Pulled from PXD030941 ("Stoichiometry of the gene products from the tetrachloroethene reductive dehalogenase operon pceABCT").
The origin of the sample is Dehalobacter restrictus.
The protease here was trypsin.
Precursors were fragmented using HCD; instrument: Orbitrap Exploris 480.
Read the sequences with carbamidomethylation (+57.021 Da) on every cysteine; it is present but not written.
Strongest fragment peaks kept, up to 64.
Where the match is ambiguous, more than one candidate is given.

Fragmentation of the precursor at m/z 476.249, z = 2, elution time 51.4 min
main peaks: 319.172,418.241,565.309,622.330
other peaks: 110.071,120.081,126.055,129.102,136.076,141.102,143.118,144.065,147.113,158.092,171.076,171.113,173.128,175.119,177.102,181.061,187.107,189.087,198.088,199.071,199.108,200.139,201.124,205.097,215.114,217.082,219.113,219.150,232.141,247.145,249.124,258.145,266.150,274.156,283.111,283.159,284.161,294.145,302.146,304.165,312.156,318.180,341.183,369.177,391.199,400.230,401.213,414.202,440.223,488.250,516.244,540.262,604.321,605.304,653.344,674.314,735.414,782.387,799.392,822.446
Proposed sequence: ESLGFVSGR
Posterior probability: 0.99
Mods: none; Theoretical neutral mass: 950.4821 Da; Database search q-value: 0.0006; Organism: Dehalobacter restrictus; Order taken from the database: none
Assignments: 120.081: imm(F) | 143.118: internal-LG-CO | 158.092: y1-NH3 | 171.113: internal-LG | 173.128: internal-SL-CO | 175.119: y1 | 177.102: internal-GF-CO | 187.107: internal-VS | 189.087: a2 | 199.071: b2-H2O | 201.124: internal-SL | 205.097: internal-GF | 215.114: y2-NH3 | 217.082: b2 | 219.150: internal-FV-CO | 232.141: y2 | 247.145: internal-FV | 258.145: internal-SLG | 274.156: y5-H2O^2+ | 283.159: y5^2+ | 302.146: y3-NH3 | 304.165: internal-GFV | 312.156: b3-H2O | 318.180: internal-LGF | 319.172: y3 | 369.177: b4-H2O | 391.199: internal-GFVS | 400.230: y4-H2O | 401.213: y4-NH3 | 418.241: y4 | 516.244: b5-H2O | 565.309: y5 | 604.321: y6-H2O | 605.304: y6-NH3 | 622.330: y6 | 735.414: y7 | 822.446: y8